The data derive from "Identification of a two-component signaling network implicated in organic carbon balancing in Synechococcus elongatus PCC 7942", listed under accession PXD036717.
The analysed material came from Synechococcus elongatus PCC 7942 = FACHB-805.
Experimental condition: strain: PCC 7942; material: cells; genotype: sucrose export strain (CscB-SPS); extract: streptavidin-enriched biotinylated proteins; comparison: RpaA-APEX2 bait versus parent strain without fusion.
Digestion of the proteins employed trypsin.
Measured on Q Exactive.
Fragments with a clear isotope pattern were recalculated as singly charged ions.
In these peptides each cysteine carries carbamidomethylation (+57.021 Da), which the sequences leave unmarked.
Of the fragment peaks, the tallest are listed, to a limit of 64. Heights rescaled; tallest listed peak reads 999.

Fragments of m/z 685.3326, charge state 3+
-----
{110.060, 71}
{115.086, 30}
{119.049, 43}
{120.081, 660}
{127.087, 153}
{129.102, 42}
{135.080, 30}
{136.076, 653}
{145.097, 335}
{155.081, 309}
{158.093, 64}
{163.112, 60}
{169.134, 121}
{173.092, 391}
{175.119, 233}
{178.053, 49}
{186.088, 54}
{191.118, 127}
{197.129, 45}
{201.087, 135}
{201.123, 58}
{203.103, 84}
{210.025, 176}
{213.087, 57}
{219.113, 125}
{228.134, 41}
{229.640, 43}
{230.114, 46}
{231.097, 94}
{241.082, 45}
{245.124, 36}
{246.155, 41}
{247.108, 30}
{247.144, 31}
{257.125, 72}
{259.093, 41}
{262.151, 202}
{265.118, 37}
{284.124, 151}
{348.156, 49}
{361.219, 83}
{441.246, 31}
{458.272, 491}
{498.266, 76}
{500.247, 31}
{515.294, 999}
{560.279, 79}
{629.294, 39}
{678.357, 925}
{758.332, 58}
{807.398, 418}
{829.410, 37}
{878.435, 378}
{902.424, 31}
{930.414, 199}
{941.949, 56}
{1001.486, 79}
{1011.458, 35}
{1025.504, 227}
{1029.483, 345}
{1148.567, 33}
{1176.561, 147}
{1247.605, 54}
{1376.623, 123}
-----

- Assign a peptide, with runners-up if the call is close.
  ATEEDVREVFAEYGPVSR (0.99)

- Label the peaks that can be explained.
  175.119 -> y1, 262.151 -> y2, 361.219 -> y3, 458.272 -> y4, 229.640 -> y4(2+), 515.294 -> y5, 678.357 -> y6, 807.398 -> y7, 878.435 -> y8, 1025.504 -> y9, 173.092 -> b2, 930.414 -> b8, 1029.483 -> b9, 1176.561 -> b10, 1376.623 -> b12, 158.093 -> y1-NH3, 245.124 -> y2-NH3, 441.246 -> y4-NH3, 498.266 -> y5-NH3, 155.081 -> b2-H2O, 284.124 -> b3-H2O, 145.097 -> a2, 902.424 -> a8, 1001.486 -> a9, 169.134 -> internal PV-CO, 191.118 -> internal FA-CO, 197.129 -> internal PV, 201.087 -> internal AE, 203.103 -> internal TE-CO, 213.087 -> internal TE-H2O, 219.113 -> internal FA, 231.097 -> internal TE, 241.082 -> internal EE-H2O, 247.144 -> internal VF, 259.093 -> internal EE, 348.156 -> internal FAE, 500.247 -> internal EDVR, 120.081 -> F immonium, 136.076 -> Y immonium

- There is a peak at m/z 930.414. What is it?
  That's b8 at m/z 930.414, in other words the first 8 residues (ATEEDVRE), charge 1+.

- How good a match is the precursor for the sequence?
  Expected m/z 685.3324; deviation +0.4 ppm.

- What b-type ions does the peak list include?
  b2, b8, b9, b10 and b12.